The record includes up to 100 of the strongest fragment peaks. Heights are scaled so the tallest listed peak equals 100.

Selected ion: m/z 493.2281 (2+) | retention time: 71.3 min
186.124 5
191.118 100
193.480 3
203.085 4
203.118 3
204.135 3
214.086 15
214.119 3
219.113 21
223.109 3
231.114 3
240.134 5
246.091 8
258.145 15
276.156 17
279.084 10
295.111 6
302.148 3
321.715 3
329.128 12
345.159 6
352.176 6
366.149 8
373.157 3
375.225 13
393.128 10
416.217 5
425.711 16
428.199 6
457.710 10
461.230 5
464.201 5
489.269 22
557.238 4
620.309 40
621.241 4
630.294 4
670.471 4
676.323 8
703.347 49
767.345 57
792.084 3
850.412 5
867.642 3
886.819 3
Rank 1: AFM(ox)MNVEK
How sure: 0.99
Other contenders: none in contention
Modified residues: oxidation on M3 | Molecular formula: C42H68N10O13S2 | Error: +0.8 ppm | Taxon: Chlorobaculum tepidum
Ions assigned:
191.118  a2
767.345  y6
703.347  y6-64
620.309  y5
489.269  y4
219.113  b2
276.156  y2
425.711  y7-64^2
258.145  y2-18
375.225  y3
279.084  internal M(ox)M
457.710  y7^2
393.128  internal M(ox)MN
246.091  internal MN
366.149  b3
295.111  internal FM(ox)
345.159  internal MNV
186.124  internal NV-28
461.230  prec-64^2
850.412  y7-64
214.119  internal NV
302.148  y5-17^2

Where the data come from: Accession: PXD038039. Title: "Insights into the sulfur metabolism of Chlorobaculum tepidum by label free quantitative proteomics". The sample was taken from Chlorobaculum tepidum TLS. Enzyme used for proteolysis: trypsin. MS2 fragmentation method: HCD.